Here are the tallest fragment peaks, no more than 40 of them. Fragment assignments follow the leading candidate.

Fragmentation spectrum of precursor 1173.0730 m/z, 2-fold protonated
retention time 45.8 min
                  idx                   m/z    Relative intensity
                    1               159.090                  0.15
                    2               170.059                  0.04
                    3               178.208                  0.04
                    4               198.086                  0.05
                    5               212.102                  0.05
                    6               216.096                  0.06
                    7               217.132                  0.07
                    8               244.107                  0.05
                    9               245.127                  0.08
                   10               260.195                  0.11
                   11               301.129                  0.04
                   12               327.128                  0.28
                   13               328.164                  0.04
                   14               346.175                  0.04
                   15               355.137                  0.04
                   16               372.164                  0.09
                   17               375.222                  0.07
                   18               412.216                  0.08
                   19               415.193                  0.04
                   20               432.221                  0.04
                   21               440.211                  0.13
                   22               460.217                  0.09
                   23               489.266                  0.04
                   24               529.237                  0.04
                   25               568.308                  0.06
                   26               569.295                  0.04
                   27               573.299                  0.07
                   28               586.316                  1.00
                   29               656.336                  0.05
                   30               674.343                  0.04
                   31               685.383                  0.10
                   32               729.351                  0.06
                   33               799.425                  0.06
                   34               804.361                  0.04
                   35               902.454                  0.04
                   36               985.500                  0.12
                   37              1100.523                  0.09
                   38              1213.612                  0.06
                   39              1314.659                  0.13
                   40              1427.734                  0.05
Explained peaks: y2 +LK = 260.195, y3 +D = 375.222, y4 +N = 489.266, y5 +P = 586.316, y6 +V = 685.383, y7 +N = 799.425, y8 +W = 985.500, y9 +D = 1100.523, y10 +L = 1213.612, y11 +T = 1314.659, y12 +I = 1427.734, b2 +WG = 244.107, b3 +Q = 372.164, b7 = 804.361, y5-H2O = 568.308, y5-NH3 = 569.295, b3-NH3 = 355.137, int(QS-H2O) = 198.086, int(PN) = 212.102, int(QS) = 216.096, int(PF-CO) = 217.132, int(PF) = 245.127, int(WN) = 301.129, int(PND) = 327.128, int(PFT-H2O) = 328.164, int(PFT) = 346.175, int(LDW) = 415.193, int(PNDL) = 440.211, int(QSPF) = 460.217, int(LDWN) = 529.237, int(PFTNI) = 573.299, int(PFTNIT) = 674.343, Imm-W = 159.090
Likeliest peptide: WGQSPFTNITLDWNVPNDLK - 99%
Modified residues: none
Explained intensity: 91%
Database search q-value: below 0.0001
Protein's organism: Flavobacterium johnsoniae
Precursor neutral mass: 2344.131 Da
Residues whose order the peaks leave open: W1-G2, S4-T7, L19-K20

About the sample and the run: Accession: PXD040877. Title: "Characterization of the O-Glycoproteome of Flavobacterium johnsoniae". Species of origin: Flavobacterium johnsoniae UW101. Sample details: strain: UW101; material: soluble fraction; extract: SDS-PAGE gel bands, trypsin digest. Proteolysis: trypsin. For these measurements the instrument was Orbitrap Fusion Lumos.